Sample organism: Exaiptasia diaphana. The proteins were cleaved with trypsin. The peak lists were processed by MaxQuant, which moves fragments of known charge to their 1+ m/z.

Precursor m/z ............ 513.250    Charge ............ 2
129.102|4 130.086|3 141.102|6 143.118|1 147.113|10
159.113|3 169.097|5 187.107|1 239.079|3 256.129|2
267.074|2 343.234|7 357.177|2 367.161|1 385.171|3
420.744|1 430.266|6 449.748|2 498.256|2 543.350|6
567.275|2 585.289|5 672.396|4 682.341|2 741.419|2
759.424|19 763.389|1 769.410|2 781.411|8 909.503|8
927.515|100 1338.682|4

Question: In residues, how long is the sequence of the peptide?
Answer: 9 amino acid residues.

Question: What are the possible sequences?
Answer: S[Phospho]VSELSPVK
Certainty: 0.99

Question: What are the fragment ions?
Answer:
  129.102 y1-H2O
  130.086 y1-NH3
  147.113 y1
  169.097 b2-H3PO4
  239.079 a2
  256.129 b3-H3PO4
  267.074 b2
  343.234 y3
  385.171 b4-H3PO4
  420.744 y8-H2O 2+
  430.266 y4
  498.256 b5-H3PO4
  543.350 y5
  585.289 b6-H3PO4
  672.396 y6
  682.341 b7-H3PO4
  741.419 y7-H2O
  759.424 y7
  781.411 b8-H3PO4

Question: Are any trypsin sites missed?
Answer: No missed sites.

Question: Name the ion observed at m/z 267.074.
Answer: m/z 267.074 is due to b2, that is, the first 2 residues (SV), charge 1+.